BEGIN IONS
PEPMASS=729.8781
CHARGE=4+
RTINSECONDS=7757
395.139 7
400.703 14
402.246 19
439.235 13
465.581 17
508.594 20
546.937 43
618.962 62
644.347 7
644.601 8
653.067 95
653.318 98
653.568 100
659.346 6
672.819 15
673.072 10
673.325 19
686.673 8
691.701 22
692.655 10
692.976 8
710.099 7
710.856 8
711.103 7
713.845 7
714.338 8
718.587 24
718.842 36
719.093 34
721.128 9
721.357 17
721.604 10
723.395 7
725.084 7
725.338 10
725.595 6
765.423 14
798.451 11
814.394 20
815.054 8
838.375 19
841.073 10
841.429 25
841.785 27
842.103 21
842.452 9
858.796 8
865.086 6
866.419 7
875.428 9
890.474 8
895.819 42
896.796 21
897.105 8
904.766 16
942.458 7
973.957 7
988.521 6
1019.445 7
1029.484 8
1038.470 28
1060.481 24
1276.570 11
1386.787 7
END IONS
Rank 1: C[Carbamidomethyl]AYEVTQANGKWEVLIGSTHILTPTK
Estimated confidence: 60%
Fragment ions:
b3	395.139
y21^3	765.423
y22^3	798.451
b15-H2O^2	866.419
b15^2	875.428
b24^3	890.474
y24^3	895.819
b9-H2O	1019.445

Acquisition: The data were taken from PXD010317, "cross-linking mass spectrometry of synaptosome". The sample analysed here came from Mus musculus. Proteins were cut into peptides with trypsin. Acquisition details: instrument LTQ Orbitrap Elite, fragmentation CID.